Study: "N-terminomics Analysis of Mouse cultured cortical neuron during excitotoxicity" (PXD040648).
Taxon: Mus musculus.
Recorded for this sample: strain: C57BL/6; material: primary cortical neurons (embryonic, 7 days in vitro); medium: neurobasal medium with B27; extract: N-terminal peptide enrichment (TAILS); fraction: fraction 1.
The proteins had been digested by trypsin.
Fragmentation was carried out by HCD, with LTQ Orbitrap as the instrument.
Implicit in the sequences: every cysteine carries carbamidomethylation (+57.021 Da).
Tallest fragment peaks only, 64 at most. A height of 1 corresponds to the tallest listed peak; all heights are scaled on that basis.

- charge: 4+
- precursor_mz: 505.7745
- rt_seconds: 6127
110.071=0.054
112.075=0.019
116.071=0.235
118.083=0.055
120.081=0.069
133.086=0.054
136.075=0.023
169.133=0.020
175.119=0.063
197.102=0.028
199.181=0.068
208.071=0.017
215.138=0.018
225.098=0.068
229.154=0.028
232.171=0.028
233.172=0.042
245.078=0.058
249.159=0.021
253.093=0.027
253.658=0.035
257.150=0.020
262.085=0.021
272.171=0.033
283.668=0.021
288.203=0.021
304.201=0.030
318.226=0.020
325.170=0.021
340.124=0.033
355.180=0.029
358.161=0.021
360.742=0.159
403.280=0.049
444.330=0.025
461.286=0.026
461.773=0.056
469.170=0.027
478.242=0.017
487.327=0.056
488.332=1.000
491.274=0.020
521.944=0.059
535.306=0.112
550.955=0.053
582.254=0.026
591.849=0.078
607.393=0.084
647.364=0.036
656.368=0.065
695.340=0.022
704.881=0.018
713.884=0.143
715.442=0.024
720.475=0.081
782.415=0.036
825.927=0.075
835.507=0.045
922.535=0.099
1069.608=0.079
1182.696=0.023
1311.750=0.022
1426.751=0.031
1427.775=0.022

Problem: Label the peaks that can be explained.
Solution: 110.071 [Imm-H] | 116.071 [a1] | 120.081 [Imm-F] | 136.075 [Imm-Y] | 175.119 [y1] | 197.102 [int(SH-CO)] | 225.098 [int(SH)] | 229.154 [a2] | 245.078 [int(DE)] | 253.093 [int(HD)] | 257.150 [b2] | 288.203 [y2] | 304.201 [y4(2+)] | 340.124 [int(SHD)] | 355.180 [b6(2+)] | 358.161 [int(DEL)] | 360.742 [y5(2+)] | 444.330 [y3] | 461.773 [y7(2+)] | 469.170 [int(SHDE)] | 521.944 [y12(3+)] | 535.306 [y8(2+)] | 550.955 [y13(3+)] | 591.849 [y9(2+)] | 607.393 [y4] | 647.364 [y10-H2O(2+)] | 656.368 [y10(2+)] | 704.881 [y11-H2O(2+)] | 713.884 [y11(2+)] | 720.475 [y5] | 782.415 [y12(2+)] | 825.927 [y13(2+)] | 835.507 [y6] | 922.535 [y7] | 1069.608 [y8] | 1182.696 [y9] | 1426.751 [y11]

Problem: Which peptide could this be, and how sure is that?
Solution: {"(+28.03)-DLISHDELFSDIYK(+28.03)IR": 0.90}